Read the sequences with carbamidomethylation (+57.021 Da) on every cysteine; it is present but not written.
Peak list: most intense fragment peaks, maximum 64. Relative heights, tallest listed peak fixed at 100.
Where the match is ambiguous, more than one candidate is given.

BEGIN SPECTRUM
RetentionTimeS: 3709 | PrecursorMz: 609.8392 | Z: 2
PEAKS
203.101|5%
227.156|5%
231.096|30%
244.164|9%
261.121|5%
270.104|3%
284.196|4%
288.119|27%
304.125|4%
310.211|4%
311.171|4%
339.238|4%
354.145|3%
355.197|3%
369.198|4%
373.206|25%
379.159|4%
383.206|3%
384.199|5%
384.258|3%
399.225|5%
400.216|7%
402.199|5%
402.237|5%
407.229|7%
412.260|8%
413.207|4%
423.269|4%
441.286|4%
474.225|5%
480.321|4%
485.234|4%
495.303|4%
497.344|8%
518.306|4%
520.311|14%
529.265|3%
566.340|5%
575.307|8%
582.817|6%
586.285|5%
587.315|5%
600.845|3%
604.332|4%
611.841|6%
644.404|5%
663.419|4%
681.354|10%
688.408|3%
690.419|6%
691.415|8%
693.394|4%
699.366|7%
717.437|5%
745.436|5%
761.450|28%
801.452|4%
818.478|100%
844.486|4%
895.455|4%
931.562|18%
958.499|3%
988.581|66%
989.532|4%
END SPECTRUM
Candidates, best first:
#1 TEGLGAGILYPK (0.99)
Calculated monoisotopic mass: 1217.6656 Da; Mass error: -1.4 ppm; Explained intensity: 61%; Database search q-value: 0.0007; Neutral mass: 1217.664 Da; Cleavage: one end was not made by the enzyme; Order not shown by the fragments: T1-E2, P11-K12
Explained peaks:
  203.101 a2+
  231.096 b2+
  244.164 y2+
  261.121 YP internal
  270.104 b3-H2O+
  284.196 GIL internal
  288.119 b3+
  407.229 y3+
  520.311 y4+
  529.265 b6+
  586.285 b7+
  681.354 b8-H2O+
  690.419 y6+
  699.366 b8+
  761.450 y7+
  801.452 y8-NH3+
  818.478 y8+
  931.562 y9+
  988.581 y10+

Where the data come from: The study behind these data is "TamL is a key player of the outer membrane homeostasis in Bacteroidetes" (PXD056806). The sample originates from Flavobacterium johnsoniae. Enzyme used for proteolysis: trypsin. Run on timsTOF Pro.